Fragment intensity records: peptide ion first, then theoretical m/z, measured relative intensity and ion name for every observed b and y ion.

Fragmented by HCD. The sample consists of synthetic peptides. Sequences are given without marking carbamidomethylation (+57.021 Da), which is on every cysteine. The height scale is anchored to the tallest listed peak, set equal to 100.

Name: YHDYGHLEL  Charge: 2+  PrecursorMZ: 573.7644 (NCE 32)
132.102 8 y1
261.145 7 y2
301.130 89 b2
374.229 5 y3
387.154 100 b6++
416.156 21 b3
443.696 25 b7++
492.233 47 y8++
508.217 46 b8++
511.287 8 y4
568.309 6 y5
579.220 6 b4
636.241 25 b5
731.372 11 y6
773.300 69 b6
846.399 34 y7
886.384 11 b7
983.458 5 y8
1015.427 3 b8

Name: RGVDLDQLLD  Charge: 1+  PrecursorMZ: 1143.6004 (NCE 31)
313.198 4 b3
428.225 65 b4
541.309 7 b5
656.336 100 b6
784.395 6 b7
897.479 7 b8
1010.563 28 b9

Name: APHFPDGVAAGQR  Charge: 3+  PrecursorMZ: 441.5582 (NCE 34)
169.097 3 b2
175.119 20 y1
216.122 4 y4++
251.640 3 y5++
303.178 5 y2
306.156 9 b3
360.199 65 y3
361.666 2 b7++
411.201 1 b8++
431.236 72 y4
453.224 14 b4
502.273 100 y5
550.277 1 b5
601.342 2 y6
626.315 1 y12++
658.363 3 y7
665.304 2 b6
722.326 24 b7
773.390 1 y8
821.394 10 b8
892.431 2 b9

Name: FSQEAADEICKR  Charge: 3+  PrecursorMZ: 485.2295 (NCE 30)
175.119 38 y1
235.108 30 b2
303.214 7 y2
353.189 13 y5++
363.166 7 b3
410.703 26 y6++
446.221 35 y7++
463.245 31 y3
481.740 62 y8++
546.261 57 y9++
576.329 28 y4
610.290 27 y10++
653.806 100 y11++
705.371 20 y5
820.398 33 y6
891.435 24 y7
962.472 27 y8
1091.515 10 y9

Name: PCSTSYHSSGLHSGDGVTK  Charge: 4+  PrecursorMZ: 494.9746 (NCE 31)
147.113 43 y1
248.160 48 y2
258.091 41 b2
332.169 5 y7++
345.123 7 b3
400.698 45 y8++
404.250 33 y4
417.166 44 b7++
427.878 25 y13+++
438.856 40 b12+++
446.170 6 b4
457.241 4 y9++
460.682 13 b8++
467.867 16 b13+++
482.232 12 y14+++
485.751 19 y10++
486.874 4 b14+++
511.243 11 y15+++
525.216 26 b15+++
529.267 19 y11++
532.709 46 b10++
533.202 31 b5
544.223 70 b16+++
572.783 80 y12++
573.936 56 y17+++
576.299 39 y6
577.246 4 b17+++
589.251 32 b11++
610.929 14 b18+++
627.279 85 y18+++
641.313 36 y13++
657.780 7 b12++
663.331 100 y7
696.266 13 b6
722.844 17 y14++
766.360 17 y15++
800.390 12 y8
815.831 19 b16++
860.400 7 y17++
865.365 8 b17++
1144.559 5 y12

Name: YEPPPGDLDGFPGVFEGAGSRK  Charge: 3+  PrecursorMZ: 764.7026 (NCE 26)
147.113 8 y1
288.167 3 y6++
293.113 33 b2
303.214 4 y2
352.688 3 y7++
390.166 3 b3
426.222 18 y8++
447.267 7 y4
518.305 2 y5
552.793 34 y11++
575.326 18 y6
626.328 3 y12++
654.838 7 y13++
704.369 15 y7
712.352 2 y14++
768.894 7 y15++
851.437 21 y8
903.444 62 y18++
951.971 62 y19++
1000.497 100 y20++
1007.527 5 y10
1073.497 3 b21++
1104.580 13 y11
1308.670 2 y13
1708.829 3 y17

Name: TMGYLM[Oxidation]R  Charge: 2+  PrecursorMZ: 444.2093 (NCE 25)
175.119 14 y1
233.095 16 b2
290.117 5 b3
322.154 2 y2
393.685 7 y6++
435.238 14 y3
655.323 100 y5
786.364 5 y6

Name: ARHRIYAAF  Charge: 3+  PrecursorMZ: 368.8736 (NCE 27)
166.086 75 y1
228.146 1 b2
237.123 4 y2
261.156 5 b4++
317.698 2 b5++
399.230 18 b6++
434.749 76 b7++
470.267 100 b8++
797.453 1 b6
868.490 2 b7

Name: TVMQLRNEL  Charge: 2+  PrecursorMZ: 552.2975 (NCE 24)
132.102 3 y1
201.123 44 b2
332.164 5 b3
375.187 1 y3
422.229 1 b7++
452.239 30 y7++
460.222 3 b4
486.750 11 b8++
501.774 2 y8++
531.289 13 y4
573.307 2 b5
644.373 19 y5
729.408 5 b6
772.431 28 y6
843.451 3 b7
903.472 100 y7
972.493 5 b8
1002.540 2 y8

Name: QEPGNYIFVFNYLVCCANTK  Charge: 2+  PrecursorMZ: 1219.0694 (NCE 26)
248.160 2 y2
258.108 5 b2
362.203 2 y3
433.241 2 y4
526.226 2 b5
593.271 6 y5
689.289 7 b6
753.302 24 y6
802.373 8 b7
852.370 14 y7
949.441 3 b8
965.454 15 y8
1048.510 3 b9
1090.519 100 y18++
1128.518 10 y9
1242.561 20 y10
1389.629 41 y11
1488.697 21 y12
1635.766 42 y13
1748.850 12 y14
1911.913 3 y15

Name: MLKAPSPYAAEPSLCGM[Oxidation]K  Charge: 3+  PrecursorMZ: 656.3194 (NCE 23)
147.113 1 y1
245.132 7 b2
351.170 3 y3
363.204 6 b7++
373.227 1 b3
404.688 46 y7++
444.264 3 b4
444.736 7 b8++
469.210 3 y8++
480.255 29 b9++
504.728 3 y9++
511.200 4 y4
515.773 29 b10++
540.247 2 y10++
580.294 34 b11++
624.284 2 y5
628.349 4 b6
628.821 1 b12++
670.305 2 y12++
711.316 4 y6
797.866 1 y15++
808.369 100 y7
861.913 4 y16++
888.465 6 b8
937.412 12 y8
959.502 7 b9
1008.449 11 y9
1030.539 6 b10
1079.486 4 y10
1159.582 12 b11
1242.549 1 y11

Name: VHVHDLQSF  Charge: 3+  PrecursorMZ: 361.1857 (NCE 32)
166.086 100 y1
237.135 80 b2
253.118 13 y2
294.648 72 b5++
336.203 31 b3
351.190 21 b6++
473.262 10 b4
588.289 85 b5
701.373 23 b6